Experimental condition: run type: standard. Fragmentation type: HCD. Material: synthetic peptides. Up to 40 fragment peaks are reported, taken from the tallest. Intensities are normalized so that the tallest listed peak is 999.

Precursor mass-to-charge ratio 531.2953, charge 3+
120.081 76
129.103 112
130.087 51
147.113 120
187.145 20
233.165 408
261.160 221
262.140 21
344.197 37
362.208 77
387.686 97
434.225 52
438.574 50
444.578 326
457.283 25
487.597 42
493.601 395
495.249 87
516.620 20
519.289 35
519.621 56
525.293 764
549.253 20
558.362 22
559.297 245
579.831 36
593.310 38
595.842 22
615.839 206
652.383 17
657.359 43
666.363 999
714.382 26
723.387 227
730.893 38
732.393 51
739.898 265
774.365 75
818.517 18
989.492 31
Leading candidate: IFTLKSKPQDTADK
Confidence: very strong
Mods: none; Chemical formula: C71H118N18O23; Monoisotopic mass: 1590.8617 Da; Precursor mass error: +1.5 ppm; Matched intensity: 93%; Cleavages seen: 10 of 13
Peak identities:
y12++ 666.363
precursor-H2O+++ 525.293
a2+ 233.165
y13+++ 493.601
y12+++ 444.578
y13++ 739.898
y10++ 559.297
b13++ 723.387
b2+ 261.160
y11++ 615.839
y1+ 147.113
y1-H2O+ 129.103
y7++ 387.686
y9++ 495.249
b3+ 362.208
F immonium 120.081
y7+ 774.365
y4+ 434.225
y1-NH3+ 130.087
b12-NH3++ 657.359
y13-H2O++ 730.893
b3-H2O+ 344.197
b10++ 579.831
y9+ 989.492
b13-H2O++ 714.382
b4-H2O+ 457.283
y2+ 262.140
y5+ 549.253
b7+ 818.517